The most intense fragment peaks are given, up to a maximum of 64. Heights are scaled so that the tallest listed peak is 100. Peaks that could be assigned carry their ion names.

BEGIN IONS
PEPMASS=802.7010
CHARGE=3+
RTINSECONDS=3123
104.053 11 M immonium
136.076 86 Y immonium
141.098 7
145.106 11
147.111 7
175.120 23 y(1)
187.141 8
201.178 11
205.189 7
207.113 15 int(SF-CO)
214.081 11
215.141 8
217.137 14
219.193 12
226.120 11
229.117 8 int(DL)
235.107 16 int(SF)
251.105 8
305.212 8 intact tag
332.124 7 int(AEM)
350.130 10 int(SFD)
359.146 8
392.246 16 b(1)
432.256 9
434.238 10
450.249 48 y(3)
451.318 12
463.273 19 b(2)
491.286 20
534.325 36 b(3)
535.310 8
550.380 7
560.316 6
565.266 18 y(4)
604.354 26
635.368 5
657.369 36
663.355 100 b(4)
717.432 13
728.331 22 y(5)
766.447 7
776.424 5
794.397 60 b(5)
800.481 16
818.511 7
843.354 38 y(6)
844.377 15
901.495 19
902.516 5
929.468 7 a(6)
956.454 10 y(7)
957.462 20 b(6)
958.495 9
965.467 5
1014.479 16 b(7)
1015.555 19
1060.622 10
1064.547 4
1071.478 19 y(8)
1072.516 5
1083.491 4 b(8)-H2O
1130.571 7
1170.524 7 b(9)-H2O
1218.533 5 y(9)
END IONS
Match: [iTRAQ8plex]-SAAEMYGSSFDLDYDFQR
Confidence: confident
Alternatives: n/a
Elemental formula: C99[13C]7H152N25[15N]O36S
Calculated mass: 2405.0788 Da
Error: +1.0 ppm
Share of listed intensity explained: 61%
Bonds covered: 15 of 17
Protein: Isoform C1 of Heterogeneous nuclear ribonucleoproteins C1/C2 (HNRNPC, P07910-2)
Location: 100-117

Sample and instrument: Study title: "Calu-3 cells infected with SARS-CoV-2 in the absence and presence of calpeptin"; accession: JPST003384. The biological source of the sample is Homo sapiens. Sample conditions: strain: Calu-3; material: cells. Proteins were cut into peptides with trypsin. The spectra were recorded on TripleTOF 5600.